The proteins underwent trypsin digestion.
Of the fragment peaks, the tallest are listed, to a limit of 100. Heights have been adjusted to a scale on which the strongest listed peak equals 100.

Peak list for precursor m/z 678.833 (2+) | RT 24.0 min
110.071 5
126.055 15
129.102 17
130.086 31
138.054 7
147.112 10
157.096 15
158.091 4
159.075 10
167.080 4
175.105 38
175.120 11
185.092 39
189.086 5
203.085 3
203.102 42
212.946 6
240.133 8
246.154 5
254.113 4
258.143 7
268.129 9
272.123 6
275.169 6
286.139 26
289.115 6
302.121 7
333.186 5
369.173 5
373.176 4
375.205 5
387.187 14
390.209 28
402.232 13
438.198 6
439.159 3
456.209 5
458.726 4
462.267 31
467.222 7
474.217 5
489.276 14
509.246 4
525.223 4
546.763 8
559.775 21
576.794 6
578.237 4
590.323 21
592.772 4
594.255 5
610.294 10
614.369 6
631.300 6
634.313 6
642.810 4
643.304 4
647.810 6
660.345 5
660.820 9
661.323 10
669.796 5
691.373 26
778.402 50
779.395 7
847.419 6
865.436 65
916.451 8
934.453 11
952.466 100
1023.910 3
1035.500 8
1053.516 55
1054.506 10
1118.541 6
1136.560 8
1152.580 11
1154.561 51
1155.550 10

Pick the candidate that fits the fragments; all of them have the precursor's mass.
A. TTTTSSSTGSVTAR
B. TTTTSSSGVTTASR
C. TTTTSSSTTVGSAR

Choice C, TTTTSSSTTVGSAR.

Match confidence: very high, 99%
Ions assigned: VG-CO internal (129.102); VG internal (157.096); y1-NH3 (158.091); SA internal (159.075); a2 (175.105); y1 (175.120); b2-H2O (185.092); TS internal (189.086); b2 (203.102); TVG-H2O internal (240.133); y2 (246.154); TVG internal (258.143); b3-H2O (286.139); y3 (333.186); b4-H2O (387.187); y4 (390.209); b5-H2O (474.217); y5 (489.276); y6 (590.323); y7 (691.373); y8 (778.402); y9-H2O (847.419); y9 (865.436); y10-H2O (934.453); y10 (952.466); y11-H2O (1035.500); y11 (1053.516); y12-H2O (1136.560); y12 (1154.561)